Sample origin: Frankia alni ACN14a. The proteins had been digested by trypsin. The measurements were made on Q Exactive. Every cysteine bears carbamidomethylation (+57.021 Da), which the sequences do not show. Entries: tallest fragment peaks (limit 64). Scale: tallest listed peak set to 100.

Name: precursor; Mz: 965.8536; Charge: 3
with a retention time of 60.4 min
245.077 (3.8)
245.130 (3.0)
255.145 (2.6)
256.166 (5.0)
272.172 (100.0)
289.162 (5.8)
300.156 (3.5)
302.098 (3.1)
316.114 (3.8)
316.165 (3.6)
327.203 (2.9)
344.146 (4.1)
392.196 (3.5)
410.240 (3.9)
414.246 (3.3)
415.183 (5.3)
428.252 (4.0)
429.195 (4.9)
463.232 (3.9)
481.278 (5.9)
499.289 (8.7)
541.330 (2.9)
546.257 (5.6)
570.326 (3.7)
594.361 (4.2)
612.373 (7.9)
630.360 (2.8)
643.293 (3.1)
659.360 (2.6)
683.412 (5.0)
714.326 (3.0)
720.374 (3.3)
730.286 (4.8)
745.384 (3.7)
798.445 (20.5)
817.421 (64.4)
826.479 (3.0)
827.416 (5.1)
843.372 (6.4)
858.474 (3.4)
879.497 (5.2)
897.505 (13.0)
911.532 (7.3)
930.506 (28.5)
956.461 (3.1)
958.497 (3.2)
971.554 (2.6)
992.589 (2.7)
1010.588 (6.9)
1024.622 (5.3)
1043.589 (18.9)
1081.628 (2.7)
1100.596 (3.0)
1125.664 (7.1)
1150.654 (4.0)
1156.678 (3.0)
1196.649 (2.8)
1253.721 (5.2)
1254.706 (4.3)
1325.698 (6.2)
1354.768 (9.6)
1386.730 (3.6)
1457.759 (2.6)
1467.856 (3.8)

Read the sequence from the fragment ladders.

Given a precursor m/z of 965.8536 and a charge of 3+, the neutral mass equals 2894.539 Da.

y ions in order from the C-terminus, measured from water plus a proton (19.018):
y2 272.172: +253.154 = a gap, perhaps P + R
y? 720.374: +448.202 = a stretch that the mass alone does not identify
y? 817.421: +97.047 = P
y? 930.506: +113.085 = L/I
y? 1043.589: +113.083 = L/I
y? 1156.678: +113.089 = L/I
y? 1386.730: +230.052 = a mass that would fit D + D
y? 1457.759: +71.029 = A
Gap between the last y ion and the whole peptide (MH+): 1437.79 = a stretch that the mass alone does not identify

Reading the b ions from the N-terminus, with a proton (1.007) as the start:
b? 256.166: +255.159 = a gap, perhaps R + V
b? 327.203: +71.037 = A
b? 428.252: +101.049 = T
b? 499.289: +71.037 = A
b? 612.373: +113.084 = L/I
b? 683.412: +71.039 = A
b? 798.445: +115.033 = D
b? 897.505: +99.060 = V
b? 1010.588: +113.083 = L/I
b? 1081.628: +71.040 = A
b? 1196.649: +115.021 = D
b? 1325.698: +129.049 = E

The complement of y 1457.759 lies 113.10 from b 1325.698: L/I

Result: [255.159]ATALADVLADELA[230.052]LLLP[448.202][253.154], incomplete where a mass is shown. Read L as L or I.

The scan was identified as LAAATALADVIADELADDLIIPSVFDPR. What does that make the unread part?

255.159 Da is LAA, whose residues add up to 255.158.
230.052 Da is DD, whose residues add up to 230.054.
448.202 Da is SVFD, whose residues add up to 448.196.
253.154 Da is PR, whose residues add up to 253.154.
Total: 2894.528 Da calculated, 2894.539 Da from the precursor.

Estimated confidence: 99%
What each peak is:
272.17  y2
817.42  y7
930.51  y8
798.45  b9
1043.59  y9
897.51  b10
499.29  b6
612.37  b7
1010.59  b11
1325.70  b14
481.28  b6-H2O
546.26  internal PSVFD
415.18  internal LADD
879.50  b10-H2O
256.17  b3
683.41  b8
429.20  internal IADE
594.36  b7-H2O
344.15  internal DDL
428.25  b5
410.24  b5-H2O
245.08  internal DE
316.11  internal ADE
570.33  y10-NH3++
1386.73  y12
300.16  internal LAD
720.37  y6
302.10  internal ADD
1156.68  y10
327.20  b4
1196.65  b13
992.59  b11-H2O
1081.63  b12
255.15  y2-NH3
1457.76  y13
Probably mixed in: APFFLTQTLLPLLADGGR, charge 2, m/z 965.55; its peaks: y3 289.16, b3 316.17, b4 463.23, y9 911.53, y10 1024.62, y11 1125.66, y12 1253.72, y13 1354.77, y14 1467.86